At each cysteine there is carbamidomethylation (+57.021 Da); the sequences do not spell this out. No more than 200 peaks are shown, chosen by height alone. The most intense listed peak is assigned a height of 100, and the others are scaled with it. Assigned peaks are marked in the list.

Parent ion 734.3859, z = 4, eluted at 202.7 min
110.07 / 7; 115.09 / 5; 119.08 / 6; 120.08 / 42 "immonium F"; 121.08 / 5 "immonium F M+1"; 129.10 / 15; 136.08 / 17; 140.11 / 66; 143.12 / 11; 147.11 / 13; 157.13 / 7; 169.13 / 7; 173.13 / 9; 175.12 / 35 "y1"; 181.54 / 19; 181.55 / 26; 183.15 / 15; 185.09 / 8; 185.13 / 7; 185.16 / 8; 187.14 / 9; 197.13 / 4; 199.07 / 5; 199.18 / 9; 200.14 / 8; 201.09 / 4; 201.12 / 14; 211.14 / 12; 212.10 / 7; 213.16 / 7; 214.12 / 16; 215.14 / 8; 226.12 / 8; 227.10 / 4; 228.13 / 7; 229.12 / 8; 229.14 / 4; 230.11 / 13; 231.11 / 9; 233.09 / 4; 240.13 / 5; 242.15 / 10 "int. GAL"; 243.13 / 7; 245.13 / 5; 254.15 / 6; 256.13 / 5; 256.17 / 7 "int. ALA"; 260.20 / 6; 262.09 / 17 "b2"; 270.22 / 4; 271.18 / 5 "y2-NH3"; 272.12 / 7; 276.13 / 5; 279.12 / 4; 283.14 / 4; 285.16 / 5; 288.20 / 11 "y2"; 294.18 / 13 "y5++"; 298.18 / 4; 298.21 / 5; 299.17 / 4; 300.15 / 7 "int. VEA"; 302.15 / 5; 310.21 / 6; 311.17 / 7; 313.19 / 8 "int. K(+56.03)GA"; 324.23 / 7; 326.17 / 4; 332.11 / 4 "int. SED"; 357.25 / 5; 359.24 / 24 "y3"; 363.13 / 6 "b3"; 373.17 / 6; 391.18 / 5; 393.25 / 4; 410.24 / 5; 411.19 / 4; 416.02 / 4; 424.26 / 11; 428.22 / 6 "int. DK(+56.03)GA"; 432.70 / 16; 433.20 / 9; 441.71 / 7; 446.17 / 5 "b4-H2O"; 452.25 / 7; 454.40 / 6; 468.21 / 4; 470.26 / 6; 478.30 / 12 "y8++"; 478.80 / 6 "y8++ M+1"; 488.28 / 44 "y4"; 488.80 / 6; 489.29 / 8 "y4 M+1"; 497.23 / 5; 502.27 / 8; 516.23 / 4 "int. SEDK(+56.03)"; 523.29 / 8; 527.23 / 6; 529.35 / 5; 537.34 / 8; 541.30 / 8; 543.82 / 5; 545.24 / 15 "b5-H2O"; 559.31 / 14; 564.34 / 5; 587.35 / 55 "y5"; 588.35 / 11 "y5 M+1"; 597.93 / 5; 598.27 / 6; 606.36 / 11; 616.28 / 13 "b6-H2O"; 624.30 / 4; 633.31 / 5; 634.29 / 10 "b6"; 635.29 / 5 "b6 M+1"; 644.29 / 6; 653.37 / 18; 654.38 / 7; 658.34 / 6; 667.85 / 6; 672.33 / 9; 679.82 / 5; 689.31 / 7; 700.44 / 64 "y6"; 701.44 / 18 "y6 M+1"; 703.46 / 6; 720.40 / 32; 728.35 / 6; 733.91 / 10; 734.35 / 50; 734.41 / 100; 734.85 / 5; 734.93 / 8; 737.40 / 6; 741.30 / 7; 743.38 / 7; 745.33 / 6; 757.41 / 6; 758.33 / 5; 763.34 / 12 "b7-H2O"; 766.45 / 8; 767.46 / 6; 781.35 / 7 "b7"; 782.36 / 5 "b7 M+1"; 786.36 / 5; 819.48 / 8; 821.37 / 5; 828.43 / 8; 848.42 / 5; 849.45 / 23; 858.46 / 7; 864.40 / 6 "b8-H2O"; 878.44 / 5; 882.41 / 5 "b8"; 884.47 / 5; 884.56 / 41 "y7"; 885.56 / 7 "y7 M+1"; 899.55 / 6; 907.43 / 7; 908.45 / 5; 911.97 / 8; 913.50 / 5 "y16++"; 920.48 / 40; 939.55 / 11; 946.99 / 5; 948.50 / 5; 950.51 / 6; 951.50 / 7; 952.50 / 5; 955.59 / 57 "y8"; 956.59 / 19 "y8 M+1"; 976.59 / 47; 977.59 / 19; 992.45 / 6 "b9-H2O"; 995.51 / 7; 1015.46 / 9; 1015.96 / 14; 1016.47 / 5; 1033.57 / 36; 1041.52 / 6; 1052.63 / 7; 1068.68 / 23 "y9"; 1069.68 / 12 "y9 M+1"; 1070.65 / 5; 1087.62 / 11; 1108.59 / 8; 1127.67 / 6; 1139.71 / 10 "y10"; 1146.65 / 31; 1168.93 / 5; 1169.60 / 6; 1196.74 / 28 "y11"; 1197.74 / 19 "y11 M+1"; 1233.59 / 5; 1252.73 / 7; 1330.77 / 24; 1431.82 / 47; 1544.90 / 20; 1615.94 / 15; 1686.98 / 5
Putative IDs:
1. TCTTVAFTQVNSEDK(+56.03)GALAK(+56.03)LVEAIR (confidence 90%)
Elemental formula: C127H212N34O43S; Monoisotopic mass: 2933.5168 Da; Share of listed intensity explained: 32%; Backbone bonds with an ion: 17 of 25; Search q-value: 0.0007; Protein match: Large ribosomal subunit protein eL8 (RPL7A, P62424); Species: Homo sapiens; Measured neutral mass: 2933.514 Da

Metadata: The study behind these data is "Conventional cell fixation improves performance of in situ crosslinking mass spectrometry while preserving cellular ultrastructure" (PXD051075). Species listed for the study: Escherichia coli and Homo sapiens. Recorded for this sample: strain: A549; material: cells; treatment: no fixation; dose: 1 mM labeling reagent; time: 30 min labeling; medium: Ham's F-12K with 10% FBS. Peptides were generated by digestion with trypsin. Data were collected with HCD fragmentation on Orbitrap Eclipse.